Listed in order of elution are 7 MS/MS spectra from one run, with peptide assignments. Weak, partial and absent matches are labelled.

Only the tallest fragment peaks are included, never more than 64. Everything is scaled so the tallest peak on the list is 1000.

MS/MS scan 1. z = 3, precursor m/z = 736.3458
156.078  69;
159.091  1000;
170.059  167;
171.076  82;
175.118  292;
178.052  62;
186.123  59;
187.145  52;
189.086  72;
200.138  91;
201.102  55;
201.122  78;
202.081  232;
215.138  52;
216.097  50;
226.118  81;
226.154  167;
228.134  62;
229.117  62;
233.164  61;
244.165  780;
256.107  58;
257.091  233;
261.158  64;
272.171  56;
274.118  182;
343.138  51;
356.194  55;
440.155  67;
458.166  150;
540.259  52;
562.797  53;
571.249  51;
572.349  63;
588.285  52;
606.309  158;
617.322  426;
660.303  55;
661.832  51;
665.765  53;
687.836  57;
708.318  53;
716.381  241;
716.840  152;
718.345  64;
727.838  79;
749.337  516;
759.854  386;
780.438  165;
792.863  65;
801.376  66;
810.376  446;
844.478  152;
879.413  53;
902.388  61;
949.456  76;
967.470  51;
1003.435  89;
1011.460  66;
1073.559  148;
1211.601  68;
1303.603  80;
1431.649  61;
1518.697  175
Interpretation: WSSNITSGADDNDKVGSTQPK, secure
Backbone bonds with an ion: 11 of 20
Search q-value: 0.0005
Measured neutral mass: 2206.016 Da
Peaks accounted for: 159.09: immonium W | 244.17: y2 | 810.38: y16++ | 617.32: y6 | 759.85: y15++ | 716.38: y7 | 202.08: int. SN | 274.12: b2 | 1518.70: y15 | 226.15: y2-H2O | 844.48: y8 | 458.17: b4-NH3 | 1073.56: y10 | 171.08: int. TS-H2O | 226.12: int. QP | 1303.60: y12 | 189.09: int. TS | 801.38: y16-H2O++ | 228.13: y4-H2O++ | 1431.65: y14 | 256.11: b2-H2O | 687.84: y13++ | 588.29: b5 | 187.15: int. IT-CO | 215.14: int. IT | 343.14: b3-H2O | 571.25: b5-NH3 | 967.47: y19++ | 216.10: int. SGA

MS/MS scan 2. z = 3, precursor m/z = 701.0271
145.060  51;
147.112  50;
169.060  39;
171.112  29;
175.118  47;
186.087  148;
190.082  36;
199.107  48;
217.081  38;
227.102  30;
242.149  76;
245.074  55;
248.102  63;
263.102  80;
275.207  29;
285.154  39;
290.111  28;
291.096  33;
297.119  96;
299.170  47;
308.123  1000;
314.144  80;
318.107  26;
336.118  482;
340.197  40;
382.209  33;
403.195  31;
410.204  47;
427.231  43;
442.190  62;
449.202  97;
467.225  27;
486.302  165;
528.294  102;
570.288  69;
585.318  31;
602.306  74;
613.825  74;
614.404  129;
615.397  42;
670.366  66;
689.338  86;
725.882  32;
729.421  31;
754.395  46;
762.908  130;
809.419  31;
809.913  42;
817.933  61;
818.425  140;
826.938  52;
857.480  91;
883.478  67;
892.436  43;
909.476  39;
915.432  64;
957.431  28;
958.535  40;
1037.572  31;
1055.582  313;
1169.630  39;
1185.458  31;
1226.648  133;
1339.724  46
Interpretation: (+57.02)-DYLQGQIGNPTGADKPNKK, uncertain; alternatively D(+57.02)YLQGQIGNPTGADKPNKK, outside chance
Measured neutral mass: 2100.059 Da
Peaks accounted for (best match): 308.12: a2 | 336.12: b2 | 1055.58: y10 | 486.30: y4 | 186.09: int. QG | 818.43: y16-NH3++ | 1226.65: y12 | 762.91: y15++ | 528.29: y10++ | 449.20: b3 | 857.48: y8 | 314.14: int. QGQ | 242.15: int. LQ | 613.83: y12++ | 570.29: int. PTGADK | 883.48: y17++ | 670.37: y13++ | 442.19: int. PTGAD | 817.93: y16-H2O++ | 826.94: y16++ | 145.06: a1 | 147.11: y1 | 199.11: int. PT | 299.17: int. LQG | 754.40: y15-NH3++ | 1339.72: y13 | 427.23: int. LQGQ | 340.20: int. KPN | 958.54: y9 | 285.15: int. IGN | 1169.63: y11 | 382.21: int. IGNP | 725.88: y14-NH3++ | 585.32: y11++ | 729.42: y6 | 1037.57: y10-H2O | 275.21: y2 | 171.11: int. IG | 318.11: b2-H2O

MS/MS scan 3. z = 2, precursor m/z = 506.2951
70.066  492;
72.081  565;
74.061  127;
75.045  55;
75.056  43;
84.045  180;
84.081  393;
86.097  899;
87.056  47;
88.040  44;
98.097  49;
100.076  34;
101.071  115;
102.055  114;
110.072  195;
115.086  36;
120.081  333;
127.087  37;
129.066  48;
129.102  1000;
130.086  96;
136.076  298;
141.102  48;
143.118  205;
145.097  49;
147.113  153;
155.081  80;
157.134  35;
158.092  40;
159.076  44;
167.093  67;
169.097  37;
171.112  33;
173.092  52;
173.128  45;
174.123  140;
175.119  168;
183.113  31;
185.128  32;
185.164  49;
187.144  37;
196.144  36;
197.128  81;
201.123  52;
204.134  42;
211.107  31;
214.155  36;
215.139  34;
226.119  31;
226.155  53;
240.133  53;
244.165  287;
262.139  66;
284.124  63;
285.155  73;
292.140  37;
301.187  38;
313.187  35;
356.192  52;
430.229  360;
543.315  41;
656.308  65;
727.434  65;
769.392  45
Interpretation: (+57.02)-VQAIIPADK, favoured
Measured neutral mass: 1010.576 Da
Peaks accounted for: 129.10: a1 | 86.10: immonium L/I | 72.08: immonium V | 70.07: immonium P | 84.08: immonium K-NH3 | 430.23: y4 | 84.05: immonium Q-NH3 | 147.11: y1 | 101.07: immonium Q | 130.09: y1-NH3 | 285.16: b2 | 262.14: y2 | 727.43: y7 | 284.12: int. PAD | 356.19: b3 | 141.10: int. PA-CO | 88.04: immonium D | 543.32: y5 | 169.10: int. PA | 313.19: int. QAI | 157.13: int. AI-CO | 185.13: int. AI

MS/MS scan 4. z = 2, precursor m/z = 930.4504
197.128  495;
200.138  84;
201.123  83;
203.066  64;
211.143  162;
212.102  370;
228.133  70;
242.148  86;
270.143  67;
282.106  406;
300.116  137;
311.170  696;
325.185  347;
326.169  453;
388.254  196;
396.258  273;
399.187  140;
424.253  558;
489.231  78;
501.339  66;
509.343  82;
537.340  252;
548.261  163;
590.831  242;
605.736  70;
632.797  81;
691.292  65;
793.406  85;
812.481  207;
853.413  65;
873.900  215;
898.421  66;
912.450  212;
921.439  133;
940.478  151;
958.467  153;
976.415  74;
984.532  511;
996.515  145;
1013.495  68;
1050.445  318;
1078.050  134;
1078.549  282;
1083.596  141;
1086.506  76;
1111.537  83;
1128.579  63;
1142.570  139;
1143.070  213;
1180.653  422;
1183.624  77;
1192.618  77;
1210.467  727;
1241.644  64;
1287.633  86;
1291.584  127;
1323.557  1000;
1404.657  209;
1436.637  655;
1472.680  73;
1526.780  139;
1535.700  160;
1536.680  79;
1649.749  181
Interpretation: IPNVILC(+57.02)GH(+15.99)YEC(+57.02)GGVR, favoured
Measured neutral mass: 1858.886 Da
Peaks accounted for: 1323.56: y11 | 1210.47: y10 | 311.17: int. PNV | 1436.64: y12 | 424.25: b4 | 325.19: b3 | 1050.45: y9 | 396.26: a4 | 537.34: b5 | 873.90: y15++ | 1649.75: y14 | 548.26: y5 | 211.14: b2 | 1535.70: y13 | 921.44: parent-H2O++ | 509.34: a5 | 1472.68: b12 | 605.74: y10++

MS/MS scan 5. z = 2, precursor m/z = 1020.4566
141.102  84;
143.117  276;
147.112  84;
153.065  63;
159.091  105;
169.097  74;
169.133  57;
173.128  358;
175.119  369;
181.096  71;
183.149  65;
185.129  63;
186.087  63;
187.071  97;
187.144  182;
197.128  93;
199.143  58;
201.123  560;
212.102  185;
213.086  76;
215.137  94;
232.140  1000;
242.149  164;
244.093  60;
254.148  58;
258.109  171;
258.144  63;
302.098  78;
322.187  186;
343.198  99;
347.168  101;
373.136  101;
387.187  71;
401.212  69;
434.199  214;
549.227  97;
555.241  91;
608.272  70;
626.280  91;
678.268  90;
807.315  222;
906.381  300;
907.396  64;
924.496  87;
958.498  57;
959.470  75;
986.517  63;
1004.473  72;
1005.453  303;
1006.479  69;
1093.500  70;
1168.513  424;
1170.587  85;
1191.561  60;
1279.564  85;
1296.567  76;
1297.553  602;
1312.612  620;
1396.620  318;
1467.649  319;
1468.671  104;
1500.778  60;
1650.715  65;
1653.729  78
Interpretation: SLADGEAVEYVVEEDSN(+0.98)GR, secure
Backbone bonds with an ion: 15 of 18
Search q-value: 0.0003
Measured neutral mass: 2038.899 Da
Peaks accounted for: 232.14: y2 | 1297.55: y11 | 201.12: b2 | 1168.51: y10 | 175.12: y1 | 173.13: a2 | 1467.65: y13 | 1396.62: y12 | 1005.45: y9 | 906.38: y8 | 807.32: y7 | 434.20: y4 | 258.11: int. GEA | 347.17: y3 | 373.14: int. ADGE | 549.23: y5 | 187.07: int. AD | 555.24: b6-H2O | 626.28: b7-H2O | 678.27: y6 | 1653.73: y15 | 302.10: int. DGE | 387.19: b4 | 185.13: int. LA | 244.09: int. ADG | 199.14: int. VV | 254.15: b3-H2O

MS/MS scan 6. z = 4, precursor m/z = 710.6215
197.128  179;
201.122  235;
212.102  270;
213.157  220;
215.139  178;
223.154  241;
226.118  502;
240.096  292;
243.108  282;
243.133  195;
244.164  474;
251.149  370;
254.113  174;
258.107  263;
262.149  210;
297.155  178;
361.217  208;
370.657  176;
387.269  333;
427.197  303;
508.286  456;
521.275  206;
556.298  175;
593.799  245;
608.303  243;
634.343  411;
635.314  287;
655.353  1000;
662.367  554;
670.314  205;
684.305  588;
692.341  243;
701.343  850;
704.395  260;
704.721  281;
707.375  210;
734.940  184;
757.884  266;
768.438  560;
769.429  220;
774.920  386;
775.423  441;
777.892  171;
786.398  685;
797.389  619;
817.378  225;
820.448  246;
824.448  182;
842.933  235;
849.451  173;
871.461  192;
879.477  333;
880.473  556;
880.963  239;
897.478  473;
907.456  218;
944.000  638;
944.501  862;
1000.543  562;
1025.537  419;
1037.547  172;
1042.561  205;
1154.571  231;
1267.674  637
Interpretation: HLGLNTDHGIQTNIGLEQEIFFVSR selected as M+1, secure
Backbone bonds with an ion: 13 of 24
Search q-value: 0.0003
Measured neutral mass: 2838.457 Da (M+1 peak)
Peaks accounted for: 655.35: y5 | 701.34: b13++ | 786.40: b15++ | 768.44: y6 | 897.48: y7 | 508.29: y4 | 1025.54: y8 | 251.15: b2 | 240.10: int. EQ-H2O | 635.31: b12-H2O++ | 757.88: b14++ | 258.11: int. EQ | 593.80: b11++ | 692.34: b13-H2O++ | 223.15: a2 | 842.93: b16++ | 1154.57: y9 | 907.46: b17++ | 262.15: y2 | 361.22: y3 | 243.13: int. LE | 215.14: int. LE-CO

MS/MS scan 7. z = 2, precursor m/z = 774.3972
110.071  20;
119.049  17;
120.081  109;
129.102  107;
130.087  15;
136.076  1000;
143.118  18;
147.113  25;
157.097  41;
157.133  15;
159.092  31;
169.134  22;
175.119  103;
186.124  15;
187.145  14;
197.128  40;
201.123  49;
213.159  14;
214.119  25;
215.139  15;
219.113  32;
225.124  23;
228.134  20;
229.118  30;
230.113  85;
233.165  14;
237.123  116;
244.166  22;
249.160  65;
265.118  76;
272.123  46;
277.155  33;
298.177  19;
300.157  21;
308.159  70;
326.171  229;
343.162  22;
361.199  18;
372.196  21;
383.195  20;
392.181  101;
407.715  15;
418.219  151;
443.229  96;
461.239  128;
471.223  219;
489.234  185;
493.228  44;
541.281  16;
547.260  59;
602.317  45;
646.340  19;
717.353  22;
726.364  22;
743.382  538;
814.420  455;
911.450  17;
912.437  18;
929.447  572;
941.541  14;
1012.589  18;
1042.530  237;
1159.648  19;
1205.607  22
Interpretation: QITYLDAPVEGWR, secure
Backbone bonds with an ion: 9 of 12
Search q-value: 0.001
Measured neutral mass: 1546.780 Da
Peaks accounted for: 136.08: immonium Y | 929.45: y8 | 743.38: y6 | 814.42: y7 | 1042.53: y9 | 326.17: b3-NH3 | 489.23: b4-NH3 | 418.22: y3 | 237.12: int. TY-CO | 175.12: y1 | 392.18: int. YLD | 265.12: int. TY | 249.16: int. YL-CO | 547.26: y4 | 201.12: int. LD-CO | 602.32: b5-NH3 | 493.23: int. TYLD | 197.13: int. PV | 277.16: int. YL | 159.09: immonium W | 229.12: int. LD | 225.12: b2-NH3 | 717.35: b6-NH3 | 726.36: y6-NH3 | 1205.61: y10 | 169.13: int. PV-CO | 300.16: int. LDA | 372.20: y6++ | 383.20: int. DAPV | 361.20: y2 | 215.14: int. IT | 407.72: y7++ | 187.15: int. IT-CO

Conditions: The biological material was derived from Phaeodactylum tricornutum. Sample details: material: cells. Proteins were cut into peptides with trypsin. Instrument for these spectra: Q Exactive Plus.